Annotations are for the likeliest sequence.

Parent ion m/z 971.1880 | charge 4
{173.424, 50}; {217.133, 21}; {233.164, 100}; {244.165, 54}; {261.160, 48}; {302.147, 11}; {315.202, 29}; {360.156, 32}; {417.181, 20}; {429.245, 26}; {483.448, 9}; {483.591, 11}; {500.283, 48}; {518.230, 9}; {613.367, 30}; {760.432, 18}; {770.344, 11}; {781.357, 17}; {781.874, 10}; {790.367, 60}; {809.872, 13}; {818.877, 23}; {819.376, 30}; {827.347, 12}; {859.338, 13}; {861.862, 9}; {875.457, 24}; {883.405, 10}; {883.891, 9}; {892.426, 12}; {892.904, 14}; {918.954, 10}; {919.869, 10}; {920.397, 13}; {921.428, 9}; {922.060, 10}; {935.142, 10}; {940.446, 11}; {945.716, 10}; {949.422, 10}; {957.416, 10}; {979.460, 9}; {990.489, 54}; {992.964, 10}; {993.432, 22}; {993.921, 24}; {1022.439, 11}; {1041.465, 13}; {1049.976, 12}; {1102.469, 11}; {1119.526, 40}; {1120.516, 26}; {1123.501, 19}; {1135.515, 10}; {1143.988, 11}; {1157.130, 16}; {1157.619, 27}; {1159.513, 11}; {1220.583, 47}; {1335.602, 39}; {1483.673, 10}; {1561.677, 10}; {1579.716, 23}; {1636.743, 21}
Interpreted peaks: 233.16 a2+ | 244.17 y2+ | 261.16 b2+ | 302.15 int FGP | 315.20 y3+ | 360.16 int PFD | 429.25 y4+ | 500.28 y5+ | 613.37 y6+ | 760.43 y7+ | 770.34 b7+ | 781.36 y14-H2O++ | 790.37 y14++ | 809.87 y15-H2O++ | 818.88 y15++ | 819.38 y15++ iso1 | 827.35 b8+ | 875.46 y8+ | 883.41 y16-H2O++ | 883.89 b17-H2O++ | 892.43 y16++ | 892.90 b17++ | 940.45 b9+ | 949.42 y17++ | 957.42 b18++ | 990.49 y9+ | 1041.47 b20-NH3++ | 1049.98 b20++ | 1119.53 y10+ | 1123.50 b21++ | 1220.58 y11+ | 1335.60 y12+ | 1561.68 b29++ | 1579.72 y14+ | 1636.74 y15+
Peptide candidates:
  FIYDSGSGLSVKADDNDEANFGPFDTEDDFLANAPK, 99%
Modifications: none; Chemical formula: C171H245N41O63; Monoisotopic mass: 3880.7228 Da; Source protein: Glucan-binding YG repeat protein (ABID13_002364, A0ABV2FXG7); Position in protein: 366-401; Taxon: Enterocloster citroniae; Observed mass: 3880.723 Da

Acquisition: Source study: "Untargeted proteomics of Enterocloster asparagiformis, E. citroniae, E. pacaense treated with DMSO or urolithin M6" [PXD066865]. Conditions of this sample: material: cell lysate; treatment: vehicle (DMSO); time: 4 h. Digested with trypsin. Instrument used: Orbitrap Fusion.